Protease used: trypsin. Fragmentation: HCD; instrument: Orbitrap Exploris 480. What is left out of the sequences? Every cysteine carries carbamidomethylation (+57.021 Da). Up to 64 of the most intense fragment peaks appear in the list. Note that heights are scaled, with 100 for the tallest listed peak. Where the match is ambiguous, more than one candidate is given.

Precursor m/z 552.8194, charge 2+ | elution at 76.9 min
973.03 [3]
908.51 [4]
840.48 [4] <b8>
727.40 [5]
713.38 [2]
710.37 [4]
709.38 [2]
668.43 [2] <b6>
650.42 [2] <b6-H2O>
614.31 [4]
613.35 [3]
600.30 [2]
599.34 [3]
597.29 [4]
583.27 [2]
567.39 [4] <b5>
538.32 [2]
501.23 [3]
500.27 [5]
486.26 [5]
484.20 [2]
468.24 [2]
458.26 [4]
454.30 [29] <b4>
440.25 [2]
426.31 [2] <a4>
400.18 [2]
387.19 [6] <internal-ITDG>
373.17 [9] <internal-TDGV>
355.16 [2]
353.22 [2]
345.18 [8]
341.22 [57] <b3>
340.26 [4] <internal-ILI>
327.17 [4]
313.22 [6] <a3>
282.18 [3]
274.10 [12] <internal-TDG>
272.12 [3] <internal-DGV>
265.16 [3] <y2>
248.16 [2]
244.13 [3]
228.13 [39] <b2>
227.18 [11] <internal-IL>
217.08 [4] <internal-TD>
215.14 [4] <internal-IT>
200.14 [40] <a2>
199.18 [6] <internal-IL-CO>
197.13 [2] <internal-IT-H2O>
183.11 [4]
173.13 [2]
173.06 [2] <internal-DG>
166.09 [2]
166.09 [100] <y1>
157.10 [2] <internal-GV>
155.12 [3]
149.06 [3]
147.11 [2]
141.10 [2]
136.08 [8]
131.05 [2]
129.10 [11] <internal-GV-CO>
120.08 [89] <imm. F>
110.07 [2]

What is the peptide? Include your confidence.
NILIITDGVF
Conf.: 0.99
Not ruled out: none

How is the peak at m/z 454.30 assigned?
m/z 454.30 is due to b4, that is, the first 4 residues (NILI), charge 1+.

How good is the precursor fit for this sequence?
Referenced to the computed m/z of 552.8186, the error is +1.4 ppm.

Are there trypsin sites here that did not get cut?
Count: 0.